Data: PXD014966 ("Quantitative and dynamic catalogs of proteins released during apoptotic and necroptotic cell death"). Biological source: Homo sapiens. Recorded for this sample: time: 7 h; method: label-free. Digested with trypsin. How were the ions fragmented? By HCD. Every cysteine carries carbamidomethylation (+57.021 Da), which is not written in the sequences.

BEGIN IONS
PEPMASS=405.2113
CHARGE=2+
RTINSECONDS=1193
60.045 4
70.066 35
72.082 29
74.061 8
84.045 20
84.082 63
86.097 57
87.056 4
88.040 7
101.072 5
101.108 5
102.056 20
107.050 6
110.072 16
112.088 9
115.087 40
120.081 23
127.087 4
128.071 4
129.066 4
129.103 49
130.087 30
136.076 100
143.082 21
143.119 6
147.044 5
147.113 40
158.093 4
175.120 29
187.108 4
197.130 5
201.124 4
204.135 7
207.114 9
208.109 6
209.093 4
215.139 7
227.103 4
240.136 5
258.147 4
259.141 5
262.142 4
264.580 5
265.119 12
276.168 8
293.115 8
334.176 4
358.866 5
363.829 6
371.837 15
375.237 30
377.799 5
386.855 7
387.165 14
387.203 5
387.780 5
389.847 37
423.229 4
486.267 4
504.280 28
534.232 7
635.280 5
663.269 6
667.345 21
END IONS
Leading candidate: AAYEVTR
Estimated probability: 0.98
Share of listed intensity explained: 40%
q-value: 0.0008
Source protein: Syntaxin-binding protein 2 (STXBP2, Q15833)
Protein's organism: Homo sapiens
What each peak is:
  72.082 immonium V
  74.061 immonium T
  84.045 immonium E-H2O
  102.056 immonium E
  112.088 immonium R-NH3
  115.087 a2
  136.076 immonium Y
  143.082 b2
  158.093 y1-NH3
  175.120 y1
  259.141 y2-NH3
  276.168 y2
  334.176 y5^2+
  375.237 y3
  486.267 y4-H2O
  504.280 y4
  667.345 y5